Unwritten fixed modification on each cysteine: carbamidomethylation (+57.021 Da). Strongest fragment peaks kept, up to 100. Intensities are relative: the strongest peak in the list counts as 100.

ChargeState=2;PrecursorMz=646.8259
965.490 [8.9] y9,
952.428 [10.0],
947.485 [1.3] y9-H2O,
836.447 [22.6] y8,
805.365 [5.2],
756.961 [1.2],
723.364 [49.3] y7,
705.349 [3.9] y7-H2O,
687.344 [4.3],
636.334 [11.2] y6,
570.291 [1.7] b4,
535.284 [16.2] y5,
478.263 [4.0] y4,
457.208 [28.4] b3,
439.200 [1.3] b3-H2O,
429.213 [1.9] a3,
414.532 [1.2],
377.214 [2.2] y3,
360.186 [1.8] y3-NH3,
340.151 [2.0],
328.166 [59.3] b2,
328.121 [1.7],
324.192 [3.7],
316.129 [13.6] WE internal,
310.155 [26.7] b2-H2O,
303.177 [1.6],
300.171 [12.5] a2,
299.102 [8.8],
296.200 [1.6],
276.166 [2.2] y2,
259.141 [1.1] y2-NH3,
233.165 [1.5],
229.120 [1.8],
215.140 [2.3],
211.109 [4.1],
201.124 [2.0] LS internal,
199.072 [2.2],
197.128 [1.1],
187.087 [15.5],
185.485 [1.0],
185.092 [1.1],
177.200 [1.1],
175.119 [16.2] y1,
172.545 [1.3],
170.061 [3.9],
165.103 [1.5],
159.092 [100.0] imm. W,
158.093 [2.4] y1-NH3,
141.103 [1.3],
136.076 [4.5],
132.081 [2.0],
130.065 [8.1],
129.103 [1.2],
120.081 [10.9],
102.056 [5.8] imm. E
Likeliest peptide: [Formyl]-LWELSTGTTTR
ID confidence: fairly high, 85%
Lower-ranked matches: none found
Mods: formylation on the N-terminus
Elemental formula: C56H89N15O20
Calculated mass: 1291.6408 Da
Matched intensity: 79%
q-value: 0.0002
Measured neutral mass: 1291.637 Da
Stretches of unproven order: L1-W2

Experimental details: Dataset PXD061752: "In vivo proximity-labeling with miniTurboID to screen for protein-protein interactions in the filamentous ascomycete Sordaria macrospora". Taxonomy: Sordaria macrospora. Enzyme: trypsin. The spectra were recorded on Q Exactive HF. Processing: isotope clusters collapsed and converted to charge 1; other peaks left as measured.